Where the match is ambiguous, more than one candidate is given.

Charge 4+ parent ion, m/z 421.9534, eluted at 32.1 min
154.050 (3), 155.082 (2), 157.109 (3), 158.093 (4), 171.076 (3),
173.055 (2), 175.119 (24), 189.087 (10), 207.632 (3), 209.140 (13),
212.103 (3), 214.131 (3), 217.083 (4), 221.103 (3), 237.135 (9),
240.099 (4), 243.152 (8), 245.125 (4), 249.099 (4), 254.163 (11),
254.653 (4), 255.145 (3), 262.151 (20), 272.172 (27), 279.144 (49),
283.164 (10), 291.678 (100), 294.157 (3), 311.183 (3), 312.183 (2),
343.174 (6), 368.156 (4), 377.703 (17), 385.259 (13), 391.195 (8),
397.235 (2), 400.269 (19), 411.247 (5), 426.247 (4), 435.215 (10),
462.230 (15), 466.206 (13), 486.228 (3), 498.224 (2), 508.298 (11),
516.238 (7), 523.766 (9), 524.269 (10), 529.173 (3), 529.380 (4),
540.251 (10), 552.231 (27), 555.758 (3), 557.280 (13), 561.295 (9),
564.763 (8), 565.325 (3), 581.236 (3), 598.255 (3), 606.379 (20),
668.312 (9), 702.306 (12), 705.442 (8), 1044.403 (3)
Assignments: 175.119 y1 +R | 272.172 y2 +P | 291.678 y5++ +GPR | 377.703 y7++ +GD | 435.215 y8++ +D | 564.763 y10++ +QM | 157.109 b2++ +RR | 557.280 b4 +ED | 279.144 b4++ | 343.174 b5++ +Q | 466.206 b7++ +MD | 552.231 b9++ +GD | 158.093 y1-NH3 | 254.163 y2-H2O | 255.145 y2-NH3 | 411.247 y3-NH3 | 508.298 y4-NH3 | 254.653 y4-NH3++ | 565.325 y5-NH3 | 283.164 y5-NH3++ | 555.758 y10-H2O++ | 540.251 b4-NH3 | 668.312 b5-NH3 | 155.082 internal GP | 173.055 internal DG | 311.183 internal GPR
Best hit: RREDQMDGDGPRPR
Probability correct: 99%
Calculated mass: 1683.7859 Da
Precursor error: -0.9 ppm
Explained intensity: 59%
Backbone bonds with an ion: 8 of 13
From protein: Surfeit locus protein 2 (SURF2, Q15527)
Protein positions: 134-147
Protein's organism: Homo sapiens
Observed mass: 1683.784 Da

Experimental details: Species sampled: Homo sapiens. Experimental condition: material: primary meningeal cells; extract: tryptic digest, total proteome. Proteolysis: trypsin. The data come from Q Exactive HF.